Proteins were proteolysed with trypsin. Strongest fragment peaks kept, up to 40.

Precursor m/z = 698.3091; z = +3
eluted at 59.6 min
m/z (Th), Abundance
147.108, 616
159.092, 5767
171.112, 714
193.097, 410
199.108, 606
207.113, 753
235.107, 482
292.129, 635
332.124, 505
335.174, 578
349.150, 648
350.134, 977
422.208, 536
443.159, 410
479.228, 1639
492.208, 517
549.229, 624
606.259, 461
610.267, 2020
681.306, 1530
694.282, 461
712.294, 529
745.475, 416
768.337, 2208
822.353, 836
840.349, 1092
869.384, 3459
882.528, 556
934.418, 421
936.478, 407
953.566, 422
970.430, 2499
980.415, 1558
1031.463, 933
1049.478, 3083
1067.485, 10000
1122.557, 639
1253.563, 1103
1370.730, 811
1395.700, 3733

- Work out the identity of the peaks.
  y_3 +GMK (335.174), y_4 +S (422.208), y_5 +G (479.228), y_6 +M (610.267), y_7 +A (681.306), y_8 +S (768.337), y_9 +T (869.384), y_10 +T (970.430), y_11 +P (1067.485), y_12 +W (1253.563), b_2 +FS (235.107), b_3 +D (350.134), b_5 +AA (492.208), b_6 +G (549.229), b_7 +Y (712.294), b_8 +Q (840.349), y_11-H2O (1049.478), b_3-H2O (332.124), b_7-H2O (694.282), a_2 (207.113), internal PT-CO (171.112), internal PT (199.108), internal YQ (292.129), internal GYQ (349.150), imm. W (159.092)

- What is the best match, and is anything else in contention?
  FSDAAGYQWPTTSAMGSGMK
ID confidence: 99%

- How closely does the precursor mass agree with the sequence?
  A theoretical m/z of 698.3083 puts the error at +1.2 ppm.

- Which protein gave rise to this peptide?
  Glucose-6-phosphate 1-dehydrogenase (SMACR_04606, A0A8S8ZYY3), residues 486 to 505.

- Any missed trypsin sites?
  None.